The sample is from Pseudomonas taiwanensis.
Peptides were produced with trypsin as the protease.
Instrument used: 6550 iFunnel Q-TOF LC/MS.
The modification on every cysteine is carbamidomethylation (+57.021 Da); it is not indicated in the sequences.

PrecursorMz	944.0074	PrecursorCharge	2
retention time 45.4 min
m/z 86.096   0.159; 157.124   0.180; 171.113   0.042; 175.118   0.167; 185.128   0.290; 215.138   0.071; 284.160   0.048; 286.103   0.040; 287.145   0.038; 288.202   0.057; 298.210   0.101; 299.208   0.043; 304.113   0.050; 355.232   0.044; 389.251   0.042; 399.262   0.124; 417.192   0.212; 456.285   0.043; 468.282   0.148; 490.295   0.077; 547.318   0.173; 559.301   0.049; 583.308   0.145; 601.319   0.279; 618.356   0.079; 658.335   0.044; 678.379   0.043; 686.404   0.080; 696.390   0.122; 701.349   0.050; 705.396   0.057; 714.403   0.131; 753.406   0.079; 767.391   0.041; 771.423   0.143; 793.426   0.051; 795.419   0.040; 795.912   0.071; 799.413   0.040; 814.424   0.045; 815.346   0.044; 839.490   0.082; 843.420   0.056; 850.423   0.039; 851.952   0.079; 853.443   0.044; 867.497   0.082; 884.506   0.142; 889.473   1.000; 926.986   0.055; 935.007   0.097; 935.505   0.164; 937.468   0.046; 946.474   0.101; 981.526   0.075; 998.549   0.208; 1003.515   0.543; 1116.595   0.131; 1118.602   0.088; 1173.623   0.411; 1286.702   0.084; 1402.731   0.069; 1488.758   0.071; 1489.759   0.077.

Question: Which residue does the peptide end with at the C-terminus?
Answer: The residue is arginine (R).

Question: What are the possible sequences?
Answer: AILTSDLGLNPSSAGTTIR
Certainty: 99%
Close rivals: nothing close

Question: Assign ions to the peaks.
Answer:
y9	889.473
y10	1003.515
y12	1173.623
b2	185.128
b6	601.319
b10	998.549
y5	547.318
y1	175.118
p-NH3++	935.505
immonium L/I	86.096
b5-H2O	468.282
b6-H2O	583.308
b8	771.423
b9	884.506
y11	1116.595
b7	714.403
b4	399.262
b7-H2O	696.390
b3	298.210
p-H2O++	935.007
y13	1286.702
a7	686.404
y6	618.356
y17++	851.952
b8-H2O	753.406
y4	490.295
y15 iso1	1489.759
b10-NH3	981.526
y15	1488.758
internal LT	215.138
y2	288.202
y7	705.396
internal TSD	304.113
y3	389.251
internal LG	171.113
internal TSD-H2O	286.103
y16++	795.419

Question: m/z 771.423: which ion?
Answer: m/z: 771.423 | Ion: b8 | Description: the first 8 residues (AILTSDLG), charge 1+

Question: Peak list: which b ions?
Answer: b2, b3, b4, b6, b7, b8, b9 and b10.